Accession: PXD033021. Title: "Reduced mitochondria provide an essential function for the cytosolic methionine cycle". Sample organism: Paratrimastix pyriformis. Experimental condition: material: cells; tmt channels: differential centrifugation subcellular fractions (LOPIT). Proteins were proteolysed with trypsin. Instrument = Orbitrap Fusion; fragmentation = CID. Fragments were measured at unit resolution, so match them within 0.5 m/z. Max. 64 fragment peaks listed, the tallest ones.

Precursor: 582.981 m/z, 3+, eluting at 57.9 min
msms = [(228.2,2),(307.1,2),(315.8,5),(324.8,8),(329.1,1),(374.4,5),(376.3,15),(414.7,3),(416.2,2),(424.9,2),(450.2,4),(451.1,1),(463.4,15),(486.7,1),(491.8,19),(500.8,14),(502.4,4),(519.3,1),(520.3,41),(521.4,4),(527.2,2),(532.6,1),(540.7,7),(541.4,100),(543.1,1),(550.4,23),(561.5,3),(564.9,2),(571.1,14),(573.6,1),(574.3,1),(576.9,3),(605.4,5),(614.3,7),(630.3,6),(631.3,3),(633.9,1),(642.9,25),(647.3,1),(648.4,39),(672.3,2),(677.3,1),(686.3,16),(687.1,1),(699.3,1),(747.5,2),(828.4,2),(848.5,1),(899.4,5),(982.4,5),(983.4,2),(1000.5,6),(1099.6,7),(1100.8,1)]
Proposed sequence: (+229.16)-EEPNEATVQGSK(+229.16)
How sure: 99%
Could also be: none found
Molecular formula: C68[13C]8H125N17[15N]2O27 | Calculated monoisotopic mass: 1745.9201 Da | Explained intensity: 84% | Cleavages seen: 6 of 11 | Measured neutral mass: 1745.921 Da
Ions assigned:
- b8-H2O++, 541.4
- y3, 520.3
- y4, 648.4
- b10++, 642.9
- b8++, 550.4
- b7-H2O++, 491.8
- b11++, 686.3
- y2, 463.4
- y1, 376.3
- b7++, 500.8
- y4++, 324.8
- b9++, 614.3
- b8, 1099.6
- b7, 1000.5
- b9-H2O++, 605.4
- b7-H2O, 982.4
- y5++, 374.4
- b6, 899.4
- y3-H2O, 502.4
- b6++, 450.2
- y3 isotope, 521.4
- y6++, 424.9
- y5, 747.5
- b7-H2O isotope, 983.4
- b8 isotope, 1100.8
- y6, 848.5